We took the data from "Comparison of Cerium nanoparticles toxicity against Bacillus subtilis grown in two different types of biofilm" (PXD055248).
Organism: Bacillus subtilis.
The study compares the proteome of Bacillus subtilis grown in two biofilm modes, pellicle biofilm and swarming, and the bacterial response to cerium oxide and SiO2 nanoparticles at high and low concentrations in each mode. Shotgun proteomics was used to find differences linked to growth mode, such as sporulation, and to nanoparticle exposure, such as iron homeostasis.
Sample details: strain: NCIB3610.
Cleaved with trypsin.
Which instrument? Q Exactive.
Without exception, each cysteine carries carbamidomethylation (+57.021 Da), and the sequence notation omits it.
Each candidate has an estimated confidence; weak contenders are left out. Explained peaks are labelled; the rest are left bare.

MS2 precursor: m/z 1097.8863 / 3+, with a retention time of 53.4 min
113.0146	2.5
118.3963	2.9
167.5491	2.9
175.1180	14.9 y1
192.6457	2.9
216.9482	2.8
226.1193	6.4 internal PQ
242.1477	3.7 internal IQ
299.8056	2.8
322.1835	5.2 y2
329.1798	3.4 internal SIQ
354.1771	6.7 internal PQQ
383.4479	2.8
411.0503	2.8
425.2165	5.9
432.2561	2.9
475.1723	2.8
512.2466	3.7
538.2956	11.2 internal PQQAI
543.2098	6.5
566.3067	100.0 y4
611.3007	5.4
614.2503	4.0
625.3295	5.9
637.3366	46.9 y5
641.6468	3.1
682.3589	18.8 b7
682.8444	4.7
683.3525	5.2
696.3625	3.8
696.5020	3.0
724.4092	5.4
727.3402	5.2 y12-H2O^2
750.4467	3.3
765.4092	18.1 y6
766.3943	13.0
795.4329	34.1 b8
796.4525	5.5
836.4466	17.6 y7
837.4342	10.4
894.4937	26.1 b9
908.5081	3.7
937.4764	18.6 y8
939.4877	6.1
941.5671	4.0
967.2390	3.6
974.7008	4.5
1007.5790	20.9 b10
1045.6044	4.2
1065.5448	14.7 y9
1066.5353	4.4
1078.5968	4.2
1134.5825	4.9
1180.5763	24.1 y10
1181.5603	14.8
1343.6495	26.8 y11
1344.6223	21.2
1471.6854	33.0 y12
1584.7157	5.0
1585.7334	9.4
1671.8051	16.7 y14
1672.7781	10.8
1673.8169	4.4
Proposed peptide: AVSPQQAIVIADQNNASIQYDQTAQAPFFR
Estimated probability: 99%
Other contenders: none in contention
PTMs: none
Molecular formula: C145H223N41O47
Matched intensity: 68%
Bonds covered: 16 of 29
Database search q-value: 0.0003
Measured neutral mass: 3290.637 Da